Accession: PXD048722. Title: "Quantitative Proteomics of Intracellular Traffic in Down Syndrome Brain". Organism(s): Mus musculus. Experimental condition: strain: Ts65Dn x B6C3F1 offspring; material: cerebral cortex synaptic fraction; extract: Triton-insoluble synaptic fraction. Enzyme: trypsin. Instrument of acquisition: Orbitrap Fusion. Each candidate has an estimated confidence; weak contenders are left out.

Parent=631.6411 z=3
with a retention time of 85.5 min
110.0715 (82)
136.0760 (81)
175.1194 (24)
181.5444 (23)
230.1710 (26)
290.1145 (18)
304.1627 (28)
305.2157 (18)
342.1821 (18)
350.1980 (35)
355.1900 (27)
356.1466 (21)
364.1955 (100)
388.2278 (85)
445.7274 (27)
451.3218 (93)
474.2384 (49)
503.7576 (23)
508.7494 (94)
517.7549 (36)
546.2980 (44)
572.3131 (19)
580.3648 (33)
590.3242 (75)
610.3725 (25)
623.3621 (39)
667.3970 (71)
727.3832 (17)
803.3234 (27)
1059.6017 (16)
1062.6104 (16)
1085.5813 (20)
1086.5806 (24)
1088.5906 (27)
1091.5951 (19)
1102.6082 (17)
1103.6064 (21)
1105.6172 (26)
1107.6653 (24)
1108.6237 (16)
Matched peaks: 136.0760 immonium Y | 305.2157 whole tag | 356.1466 PEE internal | 451.3218 y1 | 580.3648 y2 | 667.3970 y3 | 803.3234 b8-18
Possible peptides:
1. TPEEGGYSYEISEK[TMTpro] | 60%
Observed mass: 1891.901 Da